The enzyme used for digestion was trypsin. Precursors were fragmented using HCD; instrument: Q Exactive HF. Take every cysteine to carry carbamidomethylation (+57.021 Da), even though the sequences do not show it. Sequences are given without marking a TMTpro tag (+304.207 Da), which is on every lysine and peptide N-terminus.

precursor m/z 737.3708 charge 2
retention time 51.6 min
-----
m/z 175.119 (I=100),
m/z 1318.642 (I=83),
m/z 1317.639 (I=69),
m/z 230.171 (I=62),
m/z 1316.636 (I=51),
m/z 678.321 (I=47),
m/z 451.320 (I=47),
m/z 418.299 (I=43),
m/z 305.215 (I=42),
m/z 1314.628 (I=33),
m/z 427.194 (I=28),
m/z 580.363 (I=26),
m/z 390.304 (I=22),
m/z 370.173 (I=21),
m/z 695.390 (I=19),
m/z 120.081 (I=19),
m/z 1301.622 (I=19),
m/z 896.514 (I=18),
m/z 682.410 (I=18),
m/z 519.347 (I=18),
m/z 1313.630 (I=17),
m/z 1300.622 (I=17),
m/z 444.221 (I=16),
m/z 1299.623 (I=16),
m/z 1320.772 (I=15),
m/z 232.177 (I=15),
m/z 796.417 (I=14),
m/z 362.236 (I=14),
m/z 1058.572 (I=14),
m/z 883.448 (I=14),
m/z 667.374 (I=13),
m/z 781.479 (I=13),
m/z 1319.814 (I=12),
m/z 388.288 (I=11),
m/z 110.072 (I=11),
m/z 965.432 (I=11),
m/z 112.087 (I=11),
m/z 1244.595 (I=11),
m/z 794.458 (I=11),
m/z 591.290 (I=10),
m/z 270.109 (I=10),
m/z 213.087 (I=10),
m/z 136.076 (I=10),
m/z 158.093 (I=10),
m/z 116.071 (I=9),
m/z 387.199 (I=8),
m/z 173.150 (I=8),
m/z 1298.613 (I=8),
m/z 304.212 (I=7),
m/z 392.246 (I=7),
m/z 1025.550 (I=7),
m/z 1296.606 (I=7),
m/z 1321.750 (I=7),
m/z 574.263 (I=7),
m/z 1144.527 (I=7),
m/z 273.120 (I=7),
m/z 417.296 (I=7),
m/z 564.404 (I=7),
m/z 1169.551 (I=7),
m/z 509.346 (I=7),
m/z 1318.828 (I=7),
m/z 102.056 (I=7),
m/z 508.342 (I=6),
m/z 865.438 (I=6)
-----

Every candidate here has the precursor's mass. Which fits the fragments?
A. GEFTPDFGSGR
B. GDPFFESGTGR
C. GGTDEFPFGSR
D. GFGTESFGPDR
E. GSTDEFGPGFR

D.

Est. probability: 99%
Fragment assignments: immonium E (102.056); immonium R-NH3 (112.087); immonium F (120.081); y1-NH3 (158.093); y1 (175.119); internal GPD (270.109); y2-NH3 (273.120); whole tag (305.215); b1 (362.236); y3-NH3 (370.173); y3 (387.199); y4-NH3 (427.194); y4 (444.221); y5-NH3 (574.263); y5 (591.290); b4 (667.374); y6 (678.321); b5 (796.417); b6-H2O (865.438); b6 (883.448); y9 (965.432); b10 (1299.623); b10 M+1 (1300.622); b10 M+2 (1301.622)